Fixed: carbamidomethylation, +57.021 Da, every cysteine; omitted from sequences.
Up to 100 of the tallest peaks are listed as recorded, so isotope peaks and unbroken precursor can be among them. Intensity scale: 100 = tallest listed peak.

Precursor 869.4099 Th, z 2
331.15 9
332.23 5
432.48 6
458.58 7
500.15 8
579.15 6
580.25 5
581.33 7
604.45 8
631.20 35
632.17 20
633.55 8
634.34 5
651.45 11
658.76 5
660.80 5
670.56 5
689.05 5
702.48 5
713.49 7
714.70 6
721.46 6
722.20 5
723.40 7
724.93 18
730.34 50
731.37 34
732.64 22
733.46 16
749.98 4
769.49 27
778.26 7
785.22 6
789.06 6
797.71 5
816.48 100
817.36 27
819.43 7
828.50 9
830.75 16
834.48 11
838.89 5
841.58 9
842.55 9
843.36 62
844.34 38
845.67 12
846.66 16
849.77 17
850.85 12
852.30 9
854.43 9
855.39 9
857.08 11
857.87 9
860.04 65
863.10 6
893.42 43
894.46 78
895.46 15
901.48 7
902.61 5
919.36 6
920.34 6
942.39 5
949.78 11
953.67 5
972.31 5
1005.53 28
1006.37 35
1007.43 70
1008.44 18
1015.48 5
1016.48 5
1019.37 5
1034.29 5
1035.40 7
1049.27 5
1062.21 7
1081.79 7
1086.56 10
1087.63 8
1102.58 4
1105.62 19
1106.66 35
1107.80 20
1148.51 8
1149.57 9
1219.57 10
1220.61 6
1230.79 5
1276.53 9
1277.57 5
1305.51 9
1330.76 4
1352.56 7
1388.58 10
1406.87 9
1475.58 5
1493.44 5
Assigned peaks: 860.04 -> parent-H2O(2+) | 1005.53 -> b8 | 769.49 -> y12(2+) | 1276.53 -> y10 | 1148.51 -> y9 | 604.45 -> y5 | 901.48 -> y7-H2O | 819.43 -> b7 | 919.36 -> y7 | 1277.57 -> y10 isotope | 1016.48 -> y8-H2O
Sequences that fit:
1. SINFQNDWEDTLQK (confidence 99%)
Precursor mass error: +2.7 ppm | Explained intensity: 12% | Bonds covered: 6 of 13 | Source protein: Uracil-DNA glycosylase (ung, A0ABT5UTH0) | Position in protein: 2-15 | Species: Eubacterium limosum | Residues the ladder does not order: S1-I2, N3-F4, N6-D7, D10-K14

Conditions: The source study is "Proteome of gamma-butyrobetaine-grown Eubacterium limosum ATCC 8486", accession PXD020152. This one is from Eubacterium limosum. The sample: strain: ATCC 8486; genome: CP019962.1; material: cells; treatment: gamma-butyrobetaine as growth substrate; dose: 50 mM; medium: defined anaerobic low salt medium. Peptides were produced with trypsin as the protease. MS/MS acquired on Orbitrap Fusion. Fragments were measured at unit resolution, so match them within 0.5 m/z.